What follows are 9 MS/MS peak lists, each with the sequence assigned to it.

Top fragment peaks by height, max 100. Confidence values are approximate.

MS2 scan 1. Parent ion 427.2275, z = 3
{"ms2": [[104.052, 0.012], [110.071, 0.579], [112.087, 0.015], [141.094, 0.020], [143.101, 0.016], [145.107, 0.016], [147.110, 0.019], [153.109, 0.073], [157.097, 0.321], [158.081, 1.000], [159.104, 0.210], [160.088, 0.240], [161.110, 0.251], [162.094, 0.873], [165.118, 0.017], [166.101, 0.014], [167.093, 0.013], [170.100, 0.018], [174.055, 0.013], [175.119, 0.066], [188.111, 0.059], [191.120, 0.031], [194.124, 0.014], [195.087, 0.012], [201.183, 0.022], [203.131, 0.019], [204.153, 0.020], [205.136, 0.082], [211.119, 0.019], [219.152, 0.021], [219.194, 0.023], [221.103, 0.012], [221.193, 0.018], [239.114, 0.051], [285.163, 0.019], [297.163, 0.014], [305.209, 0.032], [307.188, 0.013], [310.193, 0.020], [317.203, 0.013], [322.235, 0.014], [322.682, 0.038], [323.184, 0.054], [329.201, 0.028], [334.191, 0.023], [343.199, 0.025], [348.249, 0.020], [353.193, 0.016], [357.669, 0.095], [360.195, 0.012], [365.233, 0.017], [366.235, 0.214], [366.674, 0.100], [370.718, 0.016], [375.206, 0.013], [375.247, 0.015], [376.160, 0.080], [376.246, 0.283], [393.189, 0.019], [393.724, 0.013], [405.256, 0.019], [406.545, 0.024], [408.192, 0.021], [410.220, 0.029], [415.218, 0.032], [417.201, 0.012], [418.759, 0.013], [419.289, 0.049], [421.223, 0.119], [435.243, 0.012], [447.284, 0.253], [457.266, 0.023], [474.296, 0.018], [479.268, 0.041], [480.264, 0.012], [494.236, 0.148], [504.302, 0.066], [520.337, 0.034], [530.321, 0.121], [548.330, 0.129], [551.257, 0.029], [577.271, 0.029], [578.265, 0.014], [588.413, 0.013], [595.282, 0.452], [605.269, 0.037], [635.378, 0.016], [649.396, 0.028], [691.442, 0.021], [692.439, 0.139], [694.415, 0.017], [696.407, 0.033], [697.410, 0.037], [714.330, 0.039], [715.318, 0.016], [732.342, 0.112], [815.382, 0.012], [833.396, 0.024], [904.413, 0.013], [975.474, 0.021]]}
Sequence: (itraq8)-AATHTTW(diox)R
Conf.: 0.90
Annotation:
175.119 → y1
393.189 → y2
494.236 → y3
595.282 → y4
732.342 → y5
366.674 → y5++
833.396 → y6
417.201 → y6++
904.413 → y7
376.246 → b1
447.284 → b2
548.330 → b3
343.199 → b4++
393.724 → b5++
376.160 → y2-NH3
577.271 → y4-H2O
578.265 → y4-NH3
714.330 → y5-H2O
715.318 → y5-NH3
357.669 → y5-H2O++
815.382 → y6-H2O
408.192 → y6-H2O++
530.321 → b3-H2O
334.191 → b4-H2O++
435.243 → b6-H2O++
348.249 → a1
419.289 → a2
520.337 → a3
421.223 → precursor-H2O+++
110.071 → immonium H
112.087 → immonium R-NH3

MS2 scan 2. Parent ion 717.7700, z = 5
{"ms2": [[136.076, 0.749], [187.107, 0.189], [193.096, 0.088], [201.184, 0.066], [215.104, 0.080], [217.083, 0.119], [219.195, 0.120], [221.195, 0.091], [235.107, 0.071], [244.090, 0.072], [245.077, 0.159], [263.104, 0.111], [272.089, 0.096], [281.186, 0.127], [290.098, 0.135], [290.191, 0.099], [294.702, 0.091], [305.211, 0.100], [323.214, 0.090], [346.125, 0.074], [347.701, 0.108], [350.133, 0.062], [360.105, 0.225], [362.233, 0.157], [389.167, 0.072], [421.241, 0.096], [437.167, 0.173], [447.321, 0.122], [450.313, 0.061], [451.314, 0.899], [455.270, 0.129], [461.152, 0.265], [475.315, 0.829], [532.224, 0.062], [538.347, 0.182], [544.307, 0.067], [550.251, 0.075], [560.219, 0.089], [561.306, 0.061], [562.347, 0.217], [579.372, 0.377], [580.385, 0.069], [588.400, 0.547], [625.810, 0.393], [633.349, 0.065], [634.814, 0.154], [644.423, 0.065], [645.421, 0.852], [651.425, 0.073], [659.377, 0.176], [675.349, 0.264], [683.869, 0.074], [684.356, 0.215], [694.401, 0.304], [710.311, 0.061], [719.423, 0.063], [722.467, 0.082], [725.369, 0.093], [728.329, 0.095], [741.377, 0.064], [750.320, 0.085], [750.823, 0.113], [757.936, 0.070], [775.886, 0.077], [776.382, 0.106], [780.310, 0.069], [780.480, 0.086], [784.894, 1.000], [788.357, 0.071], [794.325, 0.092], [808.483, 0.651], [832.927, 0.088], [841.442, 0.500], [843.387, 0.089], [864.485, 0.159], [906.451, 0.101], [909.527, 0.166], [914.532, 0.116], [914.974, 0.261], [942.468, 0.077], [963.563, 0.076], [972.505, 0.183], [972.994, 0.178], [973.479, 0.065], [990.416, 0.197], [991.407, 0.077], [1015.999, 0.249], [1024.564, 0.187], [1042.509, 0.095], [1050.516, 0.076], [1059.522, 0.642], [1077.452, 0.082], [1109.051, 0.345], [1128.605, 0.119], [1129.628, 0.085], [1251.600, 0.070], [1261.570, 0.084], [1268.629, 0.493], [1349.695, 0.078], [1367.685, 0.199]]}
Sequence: (itraq8)-GILGYTDEDVVSSDFISDTHSSIFDQK(itraq8) via the M+1 peak
Conf.: 0.99
Annotation:
451.314 → y1
579.372 → y2
290.191 → y2++
694.401 → y3
347.701 → y3++
421.241 → y4++
1128.605 → y7
633.349 → y8++
683.869 → y9++
741.377 → y10++
784.894 → y11++
841.442 → y12++
914.974 → y13++
972.505 → y14++
1015.999 → y15++
1059.522 → y16++
1109.051 → y17++
362.233 → b1
475.315 → b2
588.400 → b3
645.421 → b4
808.483 → b5
909.527 → b6
1024.564 → b7
1268.629 → b9
1367.685 → b10
562.347 → y2-NH3
675.349 → y9-NH3++
775.886 → y11-H2O++
776.382 → y11-NH3++
832.927 → y12-NH3++
906.451 → y13-NH3++
1050.516 → y16-H2O++
1349.695 → b10-H2O
447.321 → a2
187.107 → internal-VS
215.104 → internal-DV
217.083 → internal-TD
235.107 → internal-DF-CO
244.090 → internal-DQ
245.077 → internal-DE
263.104 → internal-DF
272.089 → internal-SSD-H2O
290.098 → internal-SSD
346.125 → internal-TDE
350.133 → internal-SDF
360.105 → internal-DED
389.167 → internal-VSSD
437.167 → internal-GYTD
461.152 → internal-TDED
136.076 → immonium Y
305.211 → intact tag

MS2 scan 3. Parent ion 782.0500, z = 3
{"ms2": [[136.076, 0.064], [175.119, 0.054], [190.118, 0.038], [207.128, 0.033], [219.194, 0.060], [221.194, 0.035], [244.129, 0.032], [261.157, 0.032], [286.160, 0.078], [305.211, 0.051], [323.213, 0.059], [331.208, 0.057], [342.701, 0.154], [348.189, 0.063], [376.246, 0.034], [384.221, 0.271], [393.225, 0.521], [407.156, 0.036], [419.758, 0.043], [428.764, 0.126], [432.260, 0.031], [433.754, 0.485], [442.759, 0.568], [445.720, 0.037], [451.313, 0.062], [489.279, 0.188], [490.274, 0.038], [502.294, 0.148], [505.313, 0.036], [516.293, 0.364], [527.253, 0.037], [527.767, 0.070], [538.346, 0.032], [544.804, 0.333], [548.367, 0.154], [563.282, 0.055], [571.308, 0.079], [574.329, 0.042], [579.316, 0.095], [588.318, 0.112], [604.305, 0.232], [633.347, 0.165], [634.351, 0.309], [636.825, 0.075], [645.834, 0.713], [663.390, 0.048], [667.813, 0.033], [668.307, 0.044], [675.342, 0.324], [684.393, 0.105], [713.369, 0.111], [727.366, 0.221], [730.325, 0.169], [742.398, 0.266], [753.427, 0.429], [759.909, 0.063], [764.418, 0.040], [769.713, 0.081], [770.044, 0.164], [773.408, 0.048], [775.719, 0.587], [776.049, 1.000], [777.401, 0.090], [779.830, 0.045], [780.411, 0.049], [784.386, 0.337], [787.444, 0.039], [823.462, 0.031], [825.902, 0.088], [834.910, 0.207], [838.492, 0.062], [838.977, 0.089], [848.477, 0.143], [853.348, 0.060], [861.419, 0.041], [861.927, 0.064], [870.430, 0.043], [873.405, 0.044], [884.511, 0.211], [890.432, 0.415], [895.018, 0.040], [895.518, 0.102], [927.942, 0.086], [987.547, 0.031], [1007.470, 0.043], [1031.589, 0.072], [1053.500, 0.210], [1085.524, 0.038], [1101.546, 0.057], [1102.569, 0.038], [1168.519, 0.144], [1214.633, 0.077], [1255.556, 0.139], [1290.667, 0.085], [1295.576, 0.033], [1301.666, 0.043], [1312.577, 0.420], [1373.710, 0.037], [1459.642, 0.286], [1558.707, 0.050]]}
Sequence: (itraq8)-EHLTVFGSDYNTADGTGVR via the M+1 peak
Conf.: 0.98
Annotation:
175.119 → y1
331.208 → y3
432.260 → y4
489.279 → y5
604.305 → y6
675.342 → y7
890.432 → y9
445.720 → y9++
1053.500 → y10
527.253 → y10++
1168.519 → y11
1255.556 → y12
1312.577 → y13
1459.642 → y14
730.325 → y14++
1558.707 → y15
571.308 → b2
286.160 → b2++
684.393 → b3
342.701 → b3++
393.225 → b4++
884.511 → b5
442.759 → b5++
1031.589 → b6
516.293 → b6++
544.804 → b7++
588.318 → b8++
1290.667 → b9
645.834 → b9++
727.366 → b10++
784.386 → b11++
834.910 → b12++
870.430 → b13++
927.942 → b14++
873.405 → y9-NH3
384.221 → b4-H2O++
433.754 → b5-H2O++
579.316 → b8-H2O++
636.825 → b9-H2O++
825.902 → b12-H2O++
861.419 → b13-H2O++
861.927 → b13-NH3++
775.719 → precursor-H2O+++
776.049 → precursor-NH3+++
348.189 → internal-TVF
407.156 → internal-FGSD
136.076 → immonium Y
305.211 → intact tag

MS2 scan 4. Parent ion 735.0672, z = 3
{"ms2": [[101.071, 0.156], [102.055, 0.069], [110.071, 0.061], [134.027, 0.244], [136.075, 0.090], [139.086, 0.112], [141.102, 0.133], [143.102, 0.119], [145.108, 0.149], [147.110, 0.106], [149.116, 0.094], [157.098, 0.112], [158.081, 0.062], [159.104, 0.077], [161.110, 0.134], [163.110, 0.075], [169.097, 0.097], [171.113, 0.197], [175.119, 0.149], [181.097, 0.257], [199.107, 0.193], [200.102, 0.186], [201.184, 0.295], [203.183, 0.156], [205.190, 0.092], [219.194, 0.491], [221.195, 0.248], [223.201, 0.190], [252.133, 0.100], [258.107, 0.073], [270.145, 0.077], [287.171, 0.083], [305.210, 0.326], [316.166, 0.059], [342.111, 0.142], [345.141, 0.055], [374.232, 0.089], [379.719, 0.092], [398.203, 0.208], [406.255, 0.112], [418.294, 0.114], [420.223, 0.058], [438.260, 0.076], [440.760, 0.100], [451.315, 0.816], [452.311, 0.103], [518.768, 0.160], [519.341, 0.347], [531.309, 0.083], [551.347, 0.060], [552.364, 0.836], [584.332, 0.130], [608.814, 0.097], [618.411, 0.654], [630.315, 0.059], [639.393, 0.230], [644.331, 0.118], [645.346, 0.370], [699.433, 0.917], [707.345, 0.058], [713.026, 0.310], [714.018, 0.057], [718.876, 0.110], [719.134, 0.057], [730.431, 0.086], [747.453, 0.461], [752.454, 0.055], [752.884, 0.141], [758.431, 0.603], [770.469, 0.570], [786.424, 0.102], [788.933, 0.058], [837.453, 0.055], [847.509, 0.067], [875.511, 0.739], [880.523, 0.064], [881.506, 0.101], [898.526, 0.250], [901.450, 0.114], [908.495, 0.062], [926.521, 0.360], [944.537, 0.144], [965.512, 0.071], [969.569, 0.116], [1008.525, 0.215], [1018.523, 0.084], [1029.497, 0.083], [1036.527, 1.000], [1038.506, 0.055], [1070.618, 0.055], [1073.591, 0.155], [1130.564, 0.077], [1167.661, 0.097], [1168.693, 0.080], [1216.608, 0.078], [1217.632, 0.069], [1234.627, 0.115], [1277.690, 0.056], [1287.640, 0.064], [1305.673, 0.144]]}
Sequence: (itraq8)-TLVEQ(deam)C(cam)PTAQAFTK(itraq8)
Conf.: 0.95
Annotation:
451.315 → y1
552.364 → y2
699.433 → y3
770.469 → y4
898.526 → y5
969.569 → y6
1070.618 → y7
1167.661 → y8
584.332 → y8++
406.255 → b1
519.341 → b2
618.411 → b3
747.453 → b4
1036.527 → b6
1234.627 → b8
1305.673 → b9
752.454 → y4-H2O
880.523 → y5-H2O
881.506 → y5-NH3
440.760 → y5-H2O++
1018.523 → b6-H2O
1216.608 → b8-H2O
1287.640 → b9-H2O
1008.525 → a6
252.133 → internal-PTA-H2O
270.145 → internal-PTA
398.203 → internal-PTAQ
101.071 → immonium Q
102.055 → immonium E
305.210 → intact tag

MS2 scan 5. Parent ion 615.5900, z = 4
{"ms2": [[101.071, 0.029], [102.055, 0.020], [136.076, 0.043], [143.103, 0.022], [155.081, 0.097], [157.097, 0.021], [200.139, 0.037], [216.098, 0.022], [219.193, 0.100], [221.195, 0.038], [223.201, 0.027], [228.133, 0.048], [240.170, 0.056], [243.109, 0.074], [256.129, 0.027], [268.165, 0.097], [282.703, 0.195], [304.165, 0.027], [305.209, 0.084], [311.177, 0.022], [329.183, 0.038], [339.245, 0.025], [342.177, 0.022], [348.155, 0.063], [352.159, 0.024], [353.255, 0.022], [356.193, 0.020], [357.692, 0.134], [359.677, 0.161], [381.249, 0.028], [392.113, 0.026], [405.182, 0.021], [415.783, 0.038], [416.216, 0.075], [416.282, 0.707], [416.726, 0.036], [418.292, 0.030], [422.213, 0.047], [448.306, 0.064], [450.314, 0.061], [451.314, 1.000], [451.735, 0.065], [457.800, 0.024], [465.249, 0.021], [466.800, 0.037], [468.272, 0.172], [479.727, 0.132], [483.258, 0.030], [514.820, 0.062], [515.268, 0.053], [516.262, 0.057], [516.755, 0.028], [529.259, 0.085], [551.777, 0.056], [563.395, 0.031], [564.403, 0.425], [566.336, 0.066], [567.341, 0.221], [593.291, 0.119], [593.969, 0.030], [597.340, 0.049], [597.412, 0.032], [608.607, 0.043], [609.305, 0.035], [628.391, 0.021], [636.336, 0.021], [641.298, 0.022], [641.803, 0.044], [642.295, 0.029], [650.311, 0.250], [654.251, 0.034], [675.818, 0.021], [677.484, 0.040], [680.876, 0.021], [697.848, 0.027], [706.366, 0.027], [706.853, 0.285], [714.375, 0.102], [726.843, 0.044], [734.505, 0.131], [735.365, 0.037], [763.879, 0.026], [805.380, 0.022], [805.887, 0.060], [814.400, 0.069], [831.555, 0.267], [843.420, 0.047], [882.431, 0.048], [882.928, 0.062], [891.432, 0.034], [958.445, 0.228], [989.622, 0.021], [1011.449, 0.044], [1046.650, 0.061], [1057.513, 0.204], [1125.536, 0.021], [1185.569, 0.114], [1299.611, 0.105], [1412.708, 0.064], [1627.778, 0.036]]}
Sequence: (itraq8)-YVM(ox)EDVQNIGGTPGLIK(itraq8) via the M+1 peak
Conf.: 0.99
Annotation:
451.314 → y1
564.403 → y2
282.703 → y2++
677.484 → y3
339.245 → y3++
734.505 → y4
831.555 → y5
416.282 → y5++
466.800 → y6++
989.622 → y7
1046.650 → y8
468.272 → b1
567.341 → b2
714.375 → b3
843.420 → b4
958.445 → b5
1057.513 → b6
1185.569 → b7
1299.611 → b8
1412.708 → b9
1627.778 → b12
457.800 → y6-H2O++
514.820 → y8-H2O++
628.391 → y10-H2O++
155.081 → internal-PG
200.139 → internal-VQ-CO
216.098 → internal-GGT
228.133 → internal-VQ
243.109 → internal-QN
256.129 → internal-GTP
268.165 → internal-PGL
342.177 → internal-VQN
356.193 → internal-QNI
381.249 → internal-PGLI
392.113 → internal-M(ox)ED
101.071 → immonium Q
102.055 → immonium E
136.076 → immonium Y
305.209 → intact tag

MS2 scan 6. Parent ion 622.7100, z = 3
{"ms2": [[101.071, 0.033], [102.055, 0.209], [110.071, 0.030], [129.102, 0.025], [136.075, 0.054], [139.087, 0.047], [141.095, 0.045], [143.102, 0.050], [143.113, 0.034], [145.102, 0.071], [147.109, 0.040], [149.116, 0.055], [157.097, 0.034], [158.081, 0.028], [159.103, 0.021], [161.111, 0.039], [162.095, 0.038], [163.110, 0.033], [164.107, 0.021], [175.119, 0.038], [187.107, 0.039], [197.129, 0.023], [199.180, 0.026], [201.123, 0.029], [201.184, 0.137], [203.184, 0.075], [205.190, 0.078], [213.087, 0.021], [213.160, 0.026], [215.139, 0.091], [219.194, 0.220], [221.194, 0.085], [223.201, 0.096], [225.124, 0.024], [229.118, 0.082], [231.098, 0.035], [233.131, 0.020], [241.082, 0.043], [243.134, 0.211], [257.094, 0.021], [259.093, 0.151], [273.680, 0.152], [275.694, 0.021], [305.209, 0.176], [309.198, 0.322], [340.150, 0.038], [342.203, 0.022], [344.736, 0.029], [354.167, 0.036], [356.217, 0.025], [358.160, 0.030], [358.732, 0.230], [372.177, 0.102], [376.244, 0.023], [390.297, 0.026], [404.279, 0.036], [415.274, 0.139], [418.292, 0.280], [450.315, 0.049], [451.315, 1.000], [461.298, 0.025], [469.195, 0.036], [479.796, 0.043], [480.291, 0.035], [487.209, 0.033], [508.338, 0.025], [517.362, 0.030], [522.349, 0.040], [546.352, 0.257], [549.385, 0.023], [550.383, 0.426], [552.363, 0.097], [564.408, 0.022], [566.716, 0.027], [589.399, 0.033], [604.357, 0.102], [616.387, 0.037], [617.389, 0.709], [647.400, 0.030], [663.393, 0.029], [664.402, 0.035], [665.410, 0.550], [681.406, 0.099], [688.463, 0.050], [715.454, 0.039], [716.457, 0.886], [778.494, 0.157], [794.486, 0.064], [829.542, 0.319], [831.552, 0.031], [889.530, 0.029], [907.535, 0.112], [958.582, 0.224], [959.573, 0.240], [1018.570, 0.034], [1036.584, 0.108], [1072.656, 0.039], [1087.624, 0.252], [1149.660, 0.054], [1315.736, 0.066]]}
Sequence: (itraq8)-IQAVIEELDVK(itraq8) via the M+1 peak
Conf.: 0.99
Annotation:
451.315 → y1
550.383 → y2
275.694 → y2++
665.410 → y3
778.494 → y4
907.535 → y5
1036.584 → y6
1149.660 → y7
418.292 → b1
546.352 → b2
617.389 → b3
716.457 → b4
829.542 → b5
958.582 → b6
1087.624 → b7
1315.736 → b9
647.400 → y3-H2O
889.530 → y5-H2O
1018.570 → y6-H2O
390.297 → a1
589.399 → a3
688.463 → a4
201.123 → internal-LD-CO
213.160 → internal-VI
215.139 → internal-IE-CO
225.124 → internal-IE-H2O
229.118 → internal-LD
231.098 → internal-EE-CO
241.082 → internal-EE-H2O
243.134 → internal-IE
259.093 → internal-EE
340.150 → internal-ELD-H2O
342.203 → internal-VIE
354.167 → internal-IEE-H2O
358.160 → internal-ELD
372.177 → internal-IEE
101.071 → immonium Q
102.055 → immonium E
305.209 → intact tag

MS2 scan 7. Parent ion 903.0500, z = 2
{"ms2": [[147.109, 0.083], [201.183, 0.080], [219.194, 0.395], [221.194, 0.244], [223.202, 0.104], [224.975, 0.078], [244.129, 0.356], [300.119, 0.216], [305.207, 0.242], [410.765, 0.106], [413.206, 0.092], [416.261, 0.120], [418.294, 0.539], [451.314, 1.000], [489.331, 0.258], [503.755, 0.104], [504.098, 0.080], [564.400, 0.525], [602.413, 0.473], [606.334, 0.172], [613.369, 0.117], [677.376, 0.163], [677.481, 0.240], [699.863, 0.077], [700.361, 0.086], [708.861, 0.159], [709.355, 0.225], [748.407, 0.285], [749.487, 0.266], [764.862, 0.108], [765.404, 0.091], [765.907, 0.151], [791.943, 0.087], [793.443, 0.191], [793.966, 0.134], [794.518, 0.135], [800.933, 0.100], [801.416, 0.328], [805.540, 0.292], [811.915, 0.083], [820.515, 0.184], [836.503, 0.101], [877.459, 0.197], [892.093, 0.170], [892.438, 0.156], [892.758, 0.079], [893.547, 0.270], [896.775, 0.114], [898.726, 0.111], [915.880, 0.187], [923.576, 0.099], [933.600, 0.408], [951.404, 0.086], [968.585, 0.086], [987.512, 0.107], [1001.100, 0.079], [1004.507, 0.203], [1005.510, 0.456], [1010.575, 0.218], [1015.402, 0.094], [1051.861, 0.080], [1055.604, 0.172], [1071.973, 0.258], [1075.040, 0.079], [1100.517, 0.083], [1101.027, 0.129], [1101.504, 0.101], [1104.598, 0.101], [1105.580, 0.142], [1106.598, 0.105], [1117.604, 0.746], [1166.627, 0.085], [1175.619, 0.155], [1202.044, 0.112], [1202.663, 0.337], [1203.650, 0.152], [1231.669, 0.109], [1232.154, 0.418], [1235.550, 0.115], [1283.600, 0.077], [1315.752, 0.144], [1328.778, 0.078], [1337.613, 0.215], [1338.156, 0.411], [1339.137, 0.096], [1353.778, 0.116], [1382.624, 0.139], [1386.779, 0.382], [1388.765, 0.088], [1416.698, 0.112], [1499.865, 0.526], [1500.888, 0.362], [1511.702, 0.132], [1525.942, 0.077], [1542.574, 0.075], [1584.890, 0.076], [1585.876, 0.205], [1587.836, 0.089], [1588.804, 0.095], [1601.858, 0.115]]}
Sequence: (itraq8)-LAIFSSSPVFK(itraq8) via the M+1 peak
Conf.: 0.99
Annotation:
451.314 → y1
794.518 → y4
968.585 → y6
1055.604 → y7
1202.663 → y8
1315.752 → y9
1386.779 → y10
418.294 → b1
489.331 → b2
602.413 → b3
749.487 → b4
836.503 → b5
1010.575 → b7
1353.778 → b10
893.547 → precursor-H2O++

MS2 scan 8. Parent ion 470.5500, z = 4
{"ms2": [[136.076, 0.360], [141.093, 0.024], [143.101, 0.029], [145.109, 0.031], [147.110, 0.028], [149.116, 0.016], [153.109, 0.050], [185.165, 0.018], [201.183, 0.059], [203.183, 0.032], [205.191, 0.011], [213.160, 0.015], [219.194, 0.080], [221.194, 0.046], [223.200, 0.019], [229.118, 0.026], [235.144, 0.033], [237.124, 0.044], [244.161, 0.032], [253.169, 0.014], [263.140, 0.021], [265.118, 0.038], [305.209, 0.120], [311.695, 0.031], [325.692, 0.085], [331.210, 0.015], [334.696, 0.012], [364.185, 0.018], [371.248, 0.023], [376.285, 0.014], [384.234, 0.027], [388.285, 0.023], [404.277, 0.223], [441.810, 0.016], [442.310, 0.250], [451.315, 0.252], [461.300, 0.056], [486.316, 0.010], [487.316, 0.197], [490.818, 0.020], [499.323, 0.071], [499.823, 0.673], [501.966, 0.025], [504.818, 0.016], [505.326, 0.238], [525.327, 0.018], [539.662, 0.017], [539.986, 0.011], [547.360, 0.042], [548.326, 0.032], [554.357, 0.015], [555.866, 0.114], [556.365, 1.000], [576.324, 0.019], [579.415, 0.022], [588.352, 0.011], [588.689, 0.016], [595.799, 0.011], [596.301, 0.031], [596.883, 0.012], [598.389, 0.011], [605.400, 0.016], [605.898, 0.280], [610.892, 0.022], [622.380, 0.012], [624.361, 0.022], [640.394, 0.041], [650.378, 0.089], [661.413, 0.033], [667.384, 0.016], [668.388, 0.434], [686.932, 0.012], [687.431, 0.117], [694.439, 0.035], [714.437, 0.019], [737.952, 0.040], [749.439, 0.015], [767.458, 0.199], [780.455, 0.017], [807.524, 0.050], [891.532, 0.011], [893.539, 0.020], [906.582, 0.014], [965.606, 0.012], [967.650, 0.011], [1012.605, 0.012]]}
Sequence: (itraq8)-VTYVLDK(itraq8)K(itraq8) via the M+1 peak
Conf.: 0.99
Annotation:
451.315 → y1
442.310 → y2++
499.823 → y3++
556.365 → y4++
371.248 → y4+++
605.898 → y5++
687.431 → y6++
737.952 → y7++
404.277 → b1
505.326 → b2
668.388 → b3
767.458 → b4
714.437 → b7++
490.818 → y3-H2O++
547.360 → y4-H2O++
487.316 → b2-H2O
650.378 → b3-H2O
749.439 → b4-H2O
376.285 → a1
640.394 → a3
185.165 → internal-VL-CO
213.160 → internal-VL
229.118 → internal-LD
237.124 → internal-TY-CO
265.118 → internal-TY
364.185 → internal-TYV
661.413 → internal-LDK(itraq8)
136.076 → immonium Y
305.209 → intact tag

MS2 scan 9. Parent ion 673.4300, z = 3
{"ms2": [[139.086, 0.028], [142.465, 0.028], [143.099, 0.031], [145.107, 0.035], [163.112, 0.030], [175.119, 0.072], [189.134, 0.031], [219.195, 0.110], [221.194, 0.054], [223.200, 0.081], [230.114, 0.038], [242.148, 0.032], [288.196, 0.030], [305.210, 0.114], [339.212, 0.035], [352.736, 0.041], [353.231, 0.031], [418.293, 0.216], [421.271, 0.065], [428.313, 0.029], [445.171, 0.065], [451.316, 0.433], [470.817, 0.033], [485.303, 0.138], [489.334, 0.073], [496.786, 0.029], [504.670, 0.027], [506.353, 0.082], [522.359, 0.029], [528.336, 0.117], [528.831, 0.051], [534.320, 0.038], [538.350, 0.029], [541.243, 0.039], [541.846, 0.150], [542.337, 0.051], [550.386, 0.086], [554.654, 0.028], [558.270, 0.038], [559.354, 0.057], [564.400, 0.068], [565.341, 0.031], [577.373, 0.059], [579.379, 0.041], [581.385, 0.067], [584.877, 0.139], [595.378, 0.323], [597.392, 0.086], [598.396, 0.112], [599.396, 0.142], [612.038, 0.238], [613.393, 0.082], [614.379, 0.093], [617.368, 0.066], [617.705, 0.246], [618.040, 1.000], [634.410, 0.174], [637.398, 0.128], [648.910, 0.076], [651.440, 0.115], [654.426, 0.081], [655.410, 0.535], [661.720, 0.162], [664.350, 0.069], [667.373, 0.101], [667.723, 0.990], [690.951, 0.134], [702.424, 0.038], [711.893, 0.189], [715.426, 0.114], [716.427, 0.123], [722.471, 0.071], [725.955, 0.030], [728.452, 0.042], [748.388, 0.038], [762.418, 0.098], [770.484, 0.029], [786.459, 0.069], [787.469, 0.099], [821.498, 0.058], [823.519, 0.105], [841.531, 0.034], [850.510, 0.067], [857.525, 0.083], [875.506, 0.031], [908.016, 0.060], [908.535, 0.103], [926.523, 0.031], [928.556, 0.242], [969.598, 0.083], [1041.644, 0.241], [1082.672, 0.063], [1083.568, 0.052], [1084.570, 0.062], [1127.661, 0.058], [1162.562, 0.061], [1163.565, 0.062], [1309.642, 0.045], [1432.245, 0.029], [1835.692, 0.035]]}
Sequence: (itraq8)-PVVQLQLLTATVK(itraq8)
Conf.: 0.90
Annotation:
451.316 → y1
550.386 → y2
651.440 → y3
722.471 → y4
823.519 → y5
728.452 → b4
841.531 → b5
969.598 → b6
1082.672 → b7
634.410 → y3-NH3
352.736 → y4-H2O++
353.231 → y4-NH3++
637.398 → y9-NH3++
305.210 → intact tag

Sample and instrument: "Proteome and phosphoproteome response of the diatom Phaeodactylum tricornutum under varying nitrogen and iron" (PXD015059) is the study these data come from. Organism: Phaeodactylum tricornutum. The peptides come from proteins digested with trypsin. Data acquired on LTQ Orbitrap Velos.